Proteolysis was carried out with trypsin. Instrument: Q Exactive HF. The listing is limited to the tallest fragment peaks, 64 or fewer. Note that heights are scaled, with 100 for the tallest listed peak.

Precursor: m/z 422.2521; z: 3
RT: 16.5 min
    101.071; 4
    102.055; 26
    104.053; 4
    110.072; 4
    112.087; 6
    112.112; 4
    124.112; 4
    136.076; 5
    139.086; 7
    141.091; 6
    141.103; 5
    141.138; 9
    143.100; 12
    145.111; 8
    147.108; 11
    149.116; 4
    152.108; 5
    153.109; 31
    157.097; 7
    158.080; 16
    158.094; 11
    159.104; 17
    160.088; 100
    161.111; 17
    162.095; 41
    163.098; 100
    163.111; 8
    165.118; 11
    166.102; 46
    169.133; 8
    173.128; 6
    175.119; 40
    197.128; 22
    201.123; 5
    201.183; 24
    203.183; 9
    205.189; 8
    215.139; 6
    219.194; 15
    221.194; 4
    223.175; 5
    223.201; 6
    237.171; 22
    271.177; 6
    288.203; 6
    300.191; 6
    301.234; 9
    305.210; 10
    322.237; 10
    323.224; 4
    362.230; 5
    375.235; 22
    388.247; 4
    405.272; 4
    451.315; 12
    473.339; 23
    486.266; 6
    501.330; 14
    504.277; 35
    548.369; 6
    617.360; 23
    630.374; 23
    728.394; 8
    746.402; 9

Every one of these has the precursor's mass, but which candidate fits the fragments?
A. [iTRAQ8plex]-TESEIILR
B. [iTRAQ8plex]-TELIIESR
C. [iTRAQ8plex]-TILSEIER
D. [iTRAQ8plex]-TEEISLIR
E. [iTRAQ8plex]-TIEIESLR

The answer is E.

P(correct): 0.99
Labelled peaks: 102.055 -> imm. E; 112.087 -> imm. R-NH3; 158.094 -> y1-NH3; 175.119 -> y1; 271.177 -> y2-NH3; 288.203 -> y2; 305.210 -> cleaved tag; 375.235 -> y3; 486.266 -> y4-H2O; 501.330 -> b2-H2O; 504.277 -> y4; 617.360 -> y5; 630.374 -> b3-H2O; 728.394 -> y6-H2O; 746.402 -> y6